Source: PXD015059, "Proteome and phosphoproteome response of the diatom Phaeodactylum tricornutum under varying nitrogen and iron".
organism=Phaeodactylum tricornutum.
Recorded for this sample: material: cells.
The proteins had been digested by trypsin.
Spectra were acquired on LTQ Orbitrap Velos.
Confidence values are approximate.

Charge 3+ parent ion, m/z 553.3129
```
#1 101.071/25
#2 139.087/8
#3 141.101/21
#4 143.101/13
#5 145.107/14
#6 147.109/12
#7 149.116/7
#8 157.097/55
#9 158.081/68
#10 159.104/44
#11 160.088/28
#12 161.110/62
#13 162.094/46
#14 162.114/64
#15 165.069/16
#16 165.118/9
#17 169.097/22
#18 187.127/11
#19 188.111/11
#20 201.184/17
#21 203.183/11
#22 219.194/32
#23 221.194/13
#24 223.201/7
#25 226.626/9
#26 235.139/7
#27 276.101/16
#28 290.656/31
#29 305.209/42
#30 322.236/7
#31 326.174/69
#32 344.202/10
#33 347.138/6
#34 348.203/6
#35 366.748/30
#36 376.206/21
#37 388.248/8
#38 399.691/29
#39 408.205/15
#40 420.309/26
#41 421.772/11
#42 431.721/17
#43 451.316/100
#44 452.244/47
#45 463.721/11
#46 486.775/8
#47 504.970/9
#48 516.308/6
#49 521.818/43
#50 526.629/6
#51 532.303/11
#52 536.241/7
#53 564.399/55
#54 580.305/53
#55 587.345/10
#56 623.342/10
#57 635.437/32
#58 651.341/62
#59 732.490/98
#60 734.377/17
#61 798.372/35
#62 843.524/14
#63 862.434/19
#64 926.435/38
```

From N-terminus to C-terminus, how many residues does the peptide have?
It contains 9 residues.

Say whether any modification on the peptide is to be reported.
Reportable modification: yes; an iTRAQ 8-plex tag on the N-terminus, oxidation on M1, oxidation on M4 and an iTRAQ 8-plex tag on K9.

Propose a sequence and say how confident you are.
* [iTRAQ8plex]-M[Oxidation]QAM[Oxidation]QPAIK[iTRAQ8plex] (0.99)

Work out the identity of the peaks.
451.316,y1
564.399,y2
635.437,y3
732.490,y4
366.748,y4++
452.244,b1
580.305,b2
651.341,b3
798.372,b4
926.435,b5
843.524,y5-NH3
516.308,b2-CH4SO
587.345,b3-CH4SO
734.377,b4-CH4SO
862.434,b5-CH4SO
623.342,a3
347.138,internal QAM[Oxidation]
101.071,immonium Q
305.209,intact tag